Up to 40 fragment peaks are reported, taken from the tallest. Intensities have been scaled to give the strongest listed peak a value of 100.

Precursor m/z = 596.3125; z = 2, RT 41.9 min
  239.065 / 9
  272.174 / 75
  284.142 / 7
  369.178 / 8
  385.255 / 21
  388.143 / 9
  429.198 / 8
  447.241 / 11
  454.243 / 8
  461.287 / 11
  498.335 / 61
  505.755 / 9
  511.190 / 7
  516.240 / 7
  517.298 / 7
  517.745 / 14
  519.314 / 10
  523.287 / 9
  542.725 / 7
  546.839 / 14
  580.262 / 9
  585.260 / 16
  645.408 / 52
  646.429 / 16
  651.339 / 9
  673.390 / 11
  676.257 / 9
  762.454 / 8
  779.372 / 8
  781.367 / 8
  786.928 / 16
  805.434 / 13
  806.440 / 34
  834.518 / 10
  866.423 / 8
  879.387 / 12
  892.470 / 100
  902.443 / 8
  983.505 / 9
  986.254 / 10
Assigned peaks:
ion	m/z
y7	892.470
y2	272.174
y4	498.335
y5	645.408
y3	385.255
y6	805.434
y9-NH3++	523.287
b4-H2O	369.178
b8-H2O	902.443
Rank 1: EGLSC(+57.02)FLLPR (prob. 0.99)
PTMs: carbamidomethylation on C5 | Bond coverage: 6 of 9 | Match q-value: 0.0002 | Protein match: Acyl-CoA dehydrogenase family protein (BruAb2_0626, Q577Z7)

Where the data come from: Sample source (organism): Brucella abortus. Experimental condition: material: cell lysate; extract: Strep-tag affinity pull-down of MpcA (MagStrep XT beads). The digesting enzyme was trypsin. The peptides were measured on timsTOF Pro.